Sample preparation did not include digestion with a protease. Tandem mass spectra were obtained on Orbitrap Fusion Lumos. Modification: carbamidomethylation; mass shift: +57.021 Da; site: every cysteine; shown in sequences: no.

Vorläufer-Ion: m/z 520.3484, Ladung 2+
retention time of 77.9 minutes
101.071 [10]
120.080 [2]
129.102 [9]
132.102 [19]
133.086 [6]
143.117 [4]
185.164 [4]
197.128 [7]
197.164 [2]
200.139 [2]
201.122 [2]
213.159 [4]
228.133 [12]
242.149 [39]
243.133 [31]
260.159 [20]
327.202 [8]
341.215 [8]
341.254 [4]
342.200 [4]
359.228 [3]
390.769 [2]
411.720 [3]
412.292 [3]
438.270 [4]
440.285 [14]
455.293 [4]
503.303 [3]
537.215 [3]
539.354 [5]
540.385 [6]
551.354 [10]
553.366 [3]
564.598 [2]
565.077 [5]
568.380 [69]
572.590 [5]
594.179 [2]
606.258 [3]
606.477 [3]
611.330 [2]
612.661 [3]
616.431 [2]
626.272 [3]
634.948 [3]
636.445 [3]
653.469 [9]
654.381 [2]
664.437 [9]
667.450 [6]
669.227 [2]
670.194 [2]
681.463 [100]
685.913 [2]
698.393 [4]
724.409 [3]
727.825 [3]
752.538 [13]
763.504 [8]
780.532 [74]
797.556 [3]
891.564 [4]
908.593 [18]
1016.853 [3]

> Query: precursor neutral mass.
Taking the proton mass 1.00728 off the m/z and then multiplying by 2 gives 1038.682 Da.

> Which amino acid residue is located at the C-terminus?
Leucine or isoleucine, symbol L/I.

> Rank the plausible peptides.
{"KLVNILVQL": "99%"}

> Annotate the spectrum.
101.071 imm(Q) | 132.102 y1 | 185.164 internal-LV-CO | 200.139 internal-NI-CO | 213.159 internal-LV | 228.133 internal-NI | 242.149 y2-H2O | 243.133 y2-NH3 | 260.159 y2 | 327.202 internal-LVN | 341.215 y3-H2O | 341.254 b3 | 342.200 y3-NH3 | 359.228 y3 | 390.769 b7++ | 438.270 b4-NH3 | 440.285 internal-LVNI | 455.293 b4 | 540.385 a5 | 551.354 b5-NH3 | 568.380 b5 | 653.469 a6 | 664.437 b6-NH3 | 681.463 b6 | 752.538 a7 | 763.504 b7-NH3 | 780.532 b7 | 891.564 b8-NH3 | 908.593 b8